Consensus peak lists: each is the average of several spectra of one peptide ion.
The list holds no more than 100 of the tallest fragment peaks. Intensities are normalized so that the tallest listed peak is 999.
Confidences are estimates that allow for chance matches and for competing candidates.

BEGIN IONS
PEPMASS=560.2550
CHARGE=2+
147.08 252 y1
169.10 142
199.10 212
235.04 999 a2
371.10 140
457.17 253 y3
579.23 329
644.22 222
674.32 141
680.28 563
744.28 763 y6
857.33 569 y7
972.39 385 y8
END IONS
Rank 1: FDLTDAM(+15.99)YK (very high, 99%)
Formula: C50H74N10O17S
Calculated monoisotopic mass: 1118.4954 Da
Matched intensity: 65%
Bonds covered: 5 of 8
Stretches of unproven order: T4-A6, M7-Y8

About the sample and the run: The sample derives from Zea mays. These are HCD spectra. Fragment tolerance: 0.5 m/z.